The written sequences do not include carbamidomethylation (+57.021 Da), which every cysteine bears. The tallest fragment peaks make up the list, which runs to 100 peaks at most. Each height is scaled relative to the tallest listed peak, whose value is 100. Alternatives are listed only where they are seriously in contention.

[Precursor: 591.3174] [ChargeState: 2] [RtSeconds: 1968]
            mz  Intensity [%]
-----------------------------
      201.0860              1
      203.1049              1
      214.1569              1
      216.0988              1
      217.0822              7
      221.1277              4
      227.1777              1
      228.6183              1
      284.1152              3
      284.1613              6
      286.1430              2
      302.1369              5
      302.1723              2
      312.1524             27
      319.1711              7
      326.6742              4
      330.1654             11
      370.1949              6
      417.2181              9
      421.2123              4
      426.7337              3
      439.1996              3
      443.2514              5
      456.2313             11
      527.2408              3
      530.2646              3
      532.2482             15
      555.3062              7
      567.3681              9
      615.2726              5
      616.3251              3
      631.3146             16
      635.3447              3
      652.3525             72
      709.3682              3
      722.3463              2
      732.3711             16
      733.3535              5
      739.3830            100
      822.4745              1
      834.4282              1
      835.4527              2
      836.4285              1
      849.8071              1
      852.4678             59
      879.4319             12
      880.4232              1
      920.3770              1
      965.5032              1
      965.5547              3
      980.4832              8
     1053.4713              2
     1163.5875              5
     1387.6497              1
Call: DTILSPVHGSR (confidence 99%)
Modified residues: none; Formula: C50H84N16O17; Mass error: +0.2 ppm; Intensity explained: 69%; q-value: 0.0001; Precursor neutral mass: 1180.620 Da; Residues whose order the peaks leave open: D1-T2, G9-R11
Fragment assignments:
  217.0822 b2
  284.1613 int SPV
  302.1723 a3
  312.1524 b3-H2O
  319.1711 y3
  326.6742 y6^2
  330.1654 b3
  370.1949 y7^2
  426.7337 y8^2
  439.1996 y4-NH3
  443.2514 b4
  456.2313 y4
  555.3062 y5
  652.3525 y6
  722.3463 y7-NH3
  739.3830 y7
  835.4527 y8-NH3
  852.4678 y8
  965.5547 y9

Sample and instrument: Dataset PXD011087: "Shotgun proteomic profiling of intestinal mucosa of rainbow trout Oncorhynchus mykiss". The sample analysed here came from Oncorhynchus mykiss. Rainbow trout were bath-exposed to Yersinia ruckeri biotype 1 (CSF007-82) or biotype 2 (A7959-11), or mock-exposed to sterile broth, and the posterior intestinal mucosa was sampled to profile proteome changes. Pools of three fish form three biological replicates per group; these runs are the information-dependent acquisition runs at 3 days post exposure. Conditions of this sample: material: posterior intestinal mucosa; treatment: mock exposure (sterile tryptic soya broth); time: 3 days post exposure; extract: FASP tryptic digest. Protease: trypsin. MS/MS acquired on TripleTOF 5600.